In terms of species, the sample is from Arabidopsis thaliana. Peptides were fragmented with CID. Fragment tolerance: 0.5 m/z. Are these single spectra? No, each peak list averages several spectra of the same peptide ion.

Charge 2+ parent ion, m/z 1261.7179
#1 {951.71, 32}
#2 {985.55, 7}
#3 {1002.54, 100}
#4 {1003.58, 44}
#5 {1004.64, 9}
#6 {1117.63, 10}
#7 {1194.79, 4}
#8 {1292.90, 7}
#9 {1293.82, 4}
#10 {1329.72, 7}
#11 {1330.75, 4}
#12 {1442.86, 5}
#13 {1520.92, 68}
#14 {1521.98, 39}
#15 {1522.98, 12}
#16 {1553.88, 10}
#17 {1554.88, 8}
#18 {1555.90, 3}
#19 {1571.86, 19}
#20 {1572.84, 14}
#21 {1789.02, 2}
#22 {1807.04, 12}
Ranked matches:
1) [+304.2054]-VK[+304.2054]DEIVLDGNDIELVSR, high, 90%
Mods: an iTRAQ 8-plex tag on the N-terminus and an iTRAQ 8-plex tag on K2
Calculated mass: 2521.4213 Da
Order not fixed by the main ion series: V1-D3, G9-D11, I12-R17
Fragment matches: 951.71 -> b3, 985.55 -> y9-NH3, 1002.54 -> y9, 1003.58 -> y9 13C, 1117.63 -> y10, 1292.90 -> b6, 1293.82 -> b6 13C, 1329.72 -> y12, 1330.75 -> y12 13C, 1442.86 -> y13, 1520.92 -> b8, 1521.98 -> b8 13C, 1553.88 -> y14-H2O, 1571.86 -> y14, 1572.84 -> y14 13C, 1789.02 -> b11-H2O, 1807.04 -> b11